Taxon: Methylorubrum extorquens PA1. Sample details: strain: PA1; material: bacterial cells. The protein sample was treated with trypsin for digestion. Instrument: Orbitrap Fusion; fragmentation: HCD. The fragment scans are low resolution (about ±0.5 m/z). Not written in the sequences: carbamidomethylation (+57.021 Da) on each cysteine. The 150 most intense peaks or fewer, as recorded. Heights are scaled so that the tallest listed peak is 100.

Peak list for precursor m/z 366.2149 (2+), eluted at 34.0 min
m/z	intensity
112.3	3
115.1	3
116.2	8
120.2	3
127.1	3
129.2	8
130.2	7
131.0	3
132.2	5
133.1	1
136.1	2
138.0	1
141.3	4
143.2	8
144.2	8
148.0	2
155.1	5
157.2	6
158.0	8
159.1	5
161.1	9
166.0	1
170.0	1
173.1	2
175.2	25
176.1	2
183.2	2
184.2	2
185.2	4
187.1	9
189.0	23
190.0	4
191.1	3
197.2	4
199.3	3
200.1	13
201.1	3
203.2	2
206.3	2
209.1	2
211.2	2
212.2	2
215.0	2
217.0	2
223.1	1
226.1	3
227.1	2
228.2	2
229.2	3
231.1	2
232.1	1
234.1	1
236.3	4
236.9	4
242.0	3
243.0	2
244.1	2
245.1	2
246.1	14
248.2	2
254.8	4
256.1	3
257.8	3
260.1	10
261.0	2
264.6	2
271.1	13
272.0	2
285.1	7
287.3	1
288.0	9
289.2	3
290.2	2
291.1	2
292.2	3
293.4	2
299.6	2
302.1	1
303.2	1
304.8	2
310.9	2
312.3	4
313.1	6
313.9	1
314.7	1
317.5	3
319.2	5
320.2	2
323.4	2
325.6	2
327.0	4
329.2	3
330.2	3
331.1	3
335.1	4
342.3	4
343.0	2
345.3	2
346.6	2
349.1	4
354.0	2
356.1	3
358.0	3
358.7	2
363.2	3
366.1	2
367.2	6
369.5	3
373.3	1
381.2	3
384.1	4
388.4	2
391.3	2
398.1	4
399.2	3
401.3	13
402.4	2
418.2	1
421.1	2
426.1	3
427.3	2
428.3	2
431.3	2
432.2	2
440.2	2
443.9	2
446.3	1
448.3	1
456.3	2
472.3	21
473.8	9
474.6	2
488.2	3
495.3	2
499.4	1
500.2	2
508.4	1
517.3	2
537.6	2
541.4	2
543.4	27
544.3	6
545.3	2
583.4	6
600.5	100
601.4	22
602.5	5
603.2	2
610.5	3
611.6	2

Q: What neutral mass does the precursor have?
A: Multiplying (m/z − 1.00728) by 2 gives a neutral mass of 730.415 Da.

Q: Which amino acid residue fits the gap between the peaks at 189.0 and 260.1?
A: It works out to 71.1, which fits alanine (A) (residue mass 71.0).

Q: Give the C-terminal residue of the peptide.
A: It is arginine (R).

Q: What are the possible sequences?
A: MGAALLR
Conf.: confident, 99%

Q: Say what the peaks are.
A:
158.0	y1-NH3
161.1	a2
175.2	y1
189.0	b2
260.1	b3
271.1	y2-NH3
313.1	b4-H2O
401.3	y3
402.4	y3 13C
472.3	y4
543.4	y5
544.3	y5 13C
600.5	y6
601.4	y6 13C

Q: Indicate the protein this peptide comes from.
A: Pyrroline-5-carboxylate reductase (proC, A0AAX3WC11), residues 23 to 29.